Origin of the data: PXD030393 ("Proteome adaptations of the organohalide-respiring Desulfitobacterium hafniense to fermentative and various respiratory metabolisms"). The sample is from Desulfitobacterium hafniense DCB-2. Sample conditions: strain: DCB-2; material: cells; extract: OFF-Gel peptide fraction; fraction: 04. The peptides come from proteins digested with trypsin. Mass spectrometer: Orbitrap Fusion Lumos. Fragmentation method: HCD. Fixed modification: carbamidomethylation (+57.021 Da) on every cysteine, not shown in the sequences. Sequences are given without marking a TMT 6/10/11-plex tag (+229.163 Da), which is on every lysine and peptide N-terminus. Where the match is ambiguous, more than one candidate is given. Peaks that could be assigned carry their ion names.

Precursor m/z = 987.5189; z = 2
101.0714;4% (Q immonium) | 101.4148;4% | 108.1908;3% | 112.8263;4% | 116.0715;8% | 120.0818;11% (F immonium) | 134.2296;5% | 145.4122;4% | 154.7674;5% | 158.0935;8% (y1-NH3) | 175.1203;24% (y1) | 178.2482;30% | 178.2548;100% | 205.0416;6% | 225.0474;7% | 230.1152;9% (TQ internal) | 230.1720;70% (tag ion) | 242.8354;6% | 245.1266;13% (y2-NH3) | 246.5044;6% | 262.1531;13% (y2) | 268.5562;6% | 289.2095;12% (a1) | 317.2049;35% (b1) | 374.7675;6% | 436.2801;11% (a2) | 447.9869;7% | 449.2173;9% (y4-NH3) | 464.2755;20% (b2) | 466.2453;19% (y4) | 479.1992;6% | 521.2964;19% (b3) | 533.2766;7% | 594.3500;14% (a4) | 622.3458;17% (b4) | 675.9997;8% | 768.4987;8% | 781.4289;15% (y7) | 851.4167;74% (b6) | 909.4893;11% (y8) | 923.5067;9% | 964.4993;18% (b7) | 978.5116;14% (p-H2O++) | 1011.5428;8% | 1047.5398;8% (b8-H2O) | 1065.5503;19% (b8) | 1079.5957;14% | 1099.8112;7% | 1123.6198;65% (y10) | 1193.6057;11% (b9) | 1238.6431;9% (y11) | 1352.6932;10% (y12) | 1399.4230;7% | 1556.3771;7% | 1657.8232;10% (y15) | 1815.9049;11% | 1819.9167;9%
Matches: {"SFGTNDLTQTTLGFSR": "99%"}
Theoretical neutral mass: 1973.0057 Da; Precursor error: +8.9 ppm; Intensity explained: 65%; Cleavages seen: 12 of 15; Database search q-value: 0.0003; Taxon: Desulfitobacterium hafniense; Neutral mass: 1973.023 Da; Termini: one end was not made by the enzyme